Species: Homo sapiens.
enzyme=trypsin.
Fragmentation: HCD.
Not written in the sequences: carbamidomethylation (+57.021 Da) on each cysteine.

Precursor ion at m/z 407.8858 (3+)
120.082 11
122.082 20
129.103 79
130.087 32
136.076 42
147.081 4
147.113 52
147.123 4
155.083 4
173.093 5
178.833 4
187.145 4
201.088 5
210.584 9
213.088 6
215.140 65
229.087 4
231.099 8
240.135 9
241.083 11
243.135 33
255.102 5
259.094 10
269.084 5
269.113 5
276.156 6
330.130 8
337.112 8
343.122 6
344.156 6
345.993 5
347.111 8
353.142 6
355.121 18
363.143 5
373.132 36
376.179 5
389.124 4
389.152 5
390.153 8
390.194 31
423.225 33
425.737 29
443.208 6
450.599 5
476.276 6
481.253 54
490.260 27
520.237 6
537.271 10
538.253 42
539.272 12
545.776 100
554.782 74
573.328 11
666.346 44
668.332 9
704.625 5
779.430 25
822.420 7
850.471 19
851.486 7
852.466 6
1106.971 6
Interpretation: LQ[Deamidated]EALKDFEK
Assignment confidence: confident
Mods: deamidation on Q2
Intensity explained: 69%
Backbone bonds with an ion: 9 of 9
Species: Homo sapiens
Stretches of unproven order: none
Identified fragments:
m/z 147.113: y1
m/z 276.156: y2
m/z 423.225: y3
m/z 538.253: y4
m/z 666.346: y5
m/z 779.430: y6
m/z 850.471: y7
m/z 425.737: y7^2
m/z 490.260: y8^2
m/z 554.782: y9^2
m/z 243.135: b2
m/z 129.103: y1-18
m/z 130.087: y1-17
m/z 520.237: y4-18
m/z 481.253: y8-18^2
m/z 545.776: y9-18^2
m/z 539.272: b5-17
m/z 215.140: a2
m/z 173.093: int. EA-28
m/z 201.088: int. EA
m/z 231.099: int. Q[Deamidated]E-28
m/z 241.083: int. Q[Deamidated]E-18
m/z 259.094: int. Q[Deamidated]E
m/z 330.130: int. Q[Deamidated]EA
m/z 120.082: imm. F